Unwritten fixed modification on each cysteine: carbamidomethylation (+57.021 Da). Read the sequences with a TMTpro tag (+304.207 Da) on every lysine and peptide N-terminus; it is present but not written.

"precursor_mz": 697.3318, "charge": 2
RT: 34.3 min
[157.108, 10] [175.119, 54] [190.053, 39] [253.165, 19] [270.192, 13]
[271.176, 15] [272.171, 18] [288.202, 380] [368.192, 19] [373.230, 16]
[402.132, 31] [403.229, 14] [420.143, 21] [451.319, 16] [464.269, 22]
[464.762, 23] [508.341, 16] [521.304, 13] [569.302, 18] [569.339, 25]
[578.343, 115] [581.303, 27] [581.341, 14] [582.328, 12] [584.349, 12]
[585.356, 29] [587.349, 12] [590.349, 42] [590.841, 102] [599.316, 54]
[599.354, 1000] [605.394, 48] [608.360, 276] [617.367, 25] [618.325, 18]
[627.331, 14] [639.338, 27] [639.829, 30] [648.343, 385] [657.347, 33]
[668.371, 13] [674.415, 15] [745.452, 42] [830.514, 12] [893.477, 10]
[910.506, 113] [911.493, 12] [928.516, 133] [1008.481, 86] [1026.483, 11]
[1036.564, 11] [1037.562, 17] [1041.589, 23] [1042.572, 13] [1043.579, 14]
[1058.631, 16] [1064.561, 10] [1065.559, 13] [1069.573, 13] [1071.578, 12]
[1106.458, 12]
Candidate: S[Phospho]RS[Phospho]PVDLR
Certainty: very strong
PTMs: phosphorylation on S1 and phosphorylation on S3; Formula: C46[13C]7H95N15[15N]2O22P2; Precursor error: +0.2 ppm; Intensity explained: 55%; Bonds covered: 4 of 7; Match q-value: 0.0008; Protein match: Serine/threonine-protein kinase PRP4 homolog (PRP4K, Q13523); Protein's organism: Homo sapiens; Residues the ladder does not order: S1-S3, P4-V5
Annotation: 157.108 (y1-18), 175.119 (y1), 270.192 (y2-18), 271.176 (y2-17), 288.202 (y2), 403.229 (y3), 581.341 (y5-18), 582.328 (y5-17), 599.354 (y5), 648.343 (precursor-98^2), 668.371 (y6-98), 1008.481 (b6-98), 1106.458 (b6)

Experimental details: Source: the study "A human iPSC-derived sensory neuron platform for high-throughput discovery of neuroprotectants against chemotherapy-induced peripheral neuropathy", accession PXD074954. This sample is of Homo sapiens origin. The peptides result from digestion with trypsin. Acquisition: HCD on Orbitrap Ascend.